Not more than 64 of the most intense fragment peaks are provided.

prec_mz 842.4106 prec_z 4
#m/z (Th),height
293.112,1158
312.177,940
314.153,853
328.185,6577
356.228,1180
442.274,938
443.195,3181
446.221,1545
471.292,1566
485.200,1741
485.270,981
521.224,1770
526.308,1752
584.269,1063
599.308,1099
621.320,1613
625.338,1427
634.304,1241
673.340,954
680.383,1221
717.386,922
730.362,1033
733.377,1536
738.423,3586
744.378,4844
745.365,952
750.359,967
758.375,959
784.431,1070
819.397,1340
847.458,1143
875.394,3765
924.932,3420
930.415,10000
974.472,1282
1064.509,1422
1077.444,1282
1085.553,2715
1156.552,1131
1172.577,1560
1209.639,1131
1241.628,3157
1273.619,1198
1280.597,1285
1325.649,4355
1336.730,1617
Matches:
* VLDIYEIENSSGVVVSM[Oxidation]GGQTSNNIAM[Oxidation]TLHR (confidence 90%)
Molecular formula: C141H232N40O51S2
Share of listed intensity explained: 38%
Bond coverage: 13 of 30
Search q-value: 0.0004
Protein: Multifunctional protein URA2 (URA2, P07259)
Protein positions: 1046-1076
Precursor neutral mass: 3365.613 Da
Residues the ladder does not order: V1-D3, I4-E6, I7-V13, S16-M17, G18-Q20, N23-I25, T28-L29, H30-R31
Identified fragments:
y2 312.177
b3 328.185
int. DIYE 521.224
y4 526.308
y5 673.340
y6-CH4SO 680.383
b6 733.377
y6 744.378
y14²⁺ 758.375
y16²⁺ 875.394
y17²⁺ 924.932
y18²⁺ 974.472
y9 1085.553
y10 1172.577
y11 1273.619

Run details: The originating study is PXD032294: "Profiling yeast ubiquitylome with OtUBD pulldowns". This sample is of Saccharomyces cerevisiae origin. The sample: material: whole cell lysate, affinity pulldown eluate; medium: YPD; time: mid-exponential phase. Digestion: trypsin. Spectra were acquired on Q Exactive.